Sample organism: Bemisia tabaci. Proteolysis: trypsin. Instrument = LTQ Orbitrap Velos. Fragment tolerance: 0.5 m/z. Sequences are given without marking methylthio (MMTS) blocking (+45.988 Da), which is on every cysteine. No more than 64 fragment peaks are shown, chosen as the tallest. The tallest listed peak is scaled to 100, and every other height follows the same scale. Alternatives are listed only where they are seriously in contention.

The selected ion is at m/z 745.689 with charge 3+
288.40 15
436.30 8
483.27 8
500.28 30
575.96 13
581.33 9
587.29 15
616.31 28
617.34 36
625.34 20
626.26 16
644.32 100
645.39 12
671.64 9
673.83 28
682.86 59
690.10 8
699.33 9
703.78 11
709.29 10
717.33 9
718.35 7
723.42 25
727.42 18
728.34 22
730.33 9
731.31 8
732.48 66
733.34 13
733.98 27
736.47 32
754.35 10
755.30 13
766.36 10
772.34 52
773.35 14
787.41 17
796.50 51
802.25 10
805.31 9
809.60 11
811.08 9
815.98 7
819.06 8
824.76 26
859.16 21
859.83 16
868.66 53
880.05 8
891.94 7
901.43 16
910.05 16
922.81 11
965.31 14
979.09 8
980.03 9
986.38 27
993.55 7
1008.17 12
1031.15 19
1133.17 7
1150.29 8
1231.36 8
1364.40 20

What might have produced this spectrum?
EVYEHVYETVDVQGSPDIR
Assignment confidence: very high

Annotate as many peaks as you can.
644.32: y6, 732.48: b12++, 682.86: b11++, 868.66: b15++, 772.34: y7, 796.50: b13++, 500.28: y4, 673.83: b11-H2O++, 616.31: b10-H2O++, 986.38: y9, 824.76: b14++, 723.42: b12-H2O++, 625.34: b10++, 1031.15: b18++, 787.41: b13-H2O++, 587.29: y5, 773.35: y7 isotope, 575.96: b9++, 755.30: y7-NH3, 645.39: y6 isotope, 922.81: y16++, 754.35: y7-H2O, 436.30: y8++, 1150.29: b9, 815.98: b14-H2O++